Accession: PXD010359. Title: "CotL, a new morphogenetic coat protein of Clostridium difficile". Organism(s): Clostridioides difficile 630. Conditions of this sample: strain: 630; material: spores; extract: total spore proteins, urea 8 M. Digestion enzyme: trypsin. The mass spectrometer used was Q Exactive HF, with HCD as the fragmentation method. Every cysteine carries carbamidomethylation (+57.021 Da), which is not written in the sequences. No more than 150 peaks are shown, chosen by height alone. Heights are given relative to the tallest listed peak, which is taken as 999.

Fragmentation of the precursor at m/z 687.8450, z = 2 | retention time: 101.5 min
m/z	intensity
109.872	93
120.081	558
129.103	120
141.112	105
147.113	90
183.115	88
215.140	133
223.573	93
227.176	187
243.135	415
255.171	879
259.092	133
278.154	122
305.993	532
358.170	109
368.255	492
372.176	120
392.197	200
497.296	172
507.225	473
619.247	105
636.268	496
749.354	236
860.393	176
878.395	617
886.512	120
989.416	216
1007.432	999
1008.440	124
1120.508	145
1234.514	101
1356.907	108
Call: (+27.99)-LLIEELEDNMK
Confidence: probable, 90%
Alternatives: none in contention
Elemental formula: C59H99N13O22S | Calculated monoisotopic mass: 1373.6748 Da | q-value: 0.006
Explained peaks: y1-H2O = 129.103; y1 = 147.113; internal IE-CO = 215.140; a2 = 227.176; internal IE = 243.135; b2 = 255.171; internal EE = 259.092; y2 = 278.154; b3 = 368.255; internal IEE = 372.176; y3 = 392.197; b4 = 497.296; y4 = 507.225; y5-NH3 = 619.247; y5 = 636.268; y6 = 749.354; y7 = 878.395; y8 = 1007.432; y8 isotope = 1008.440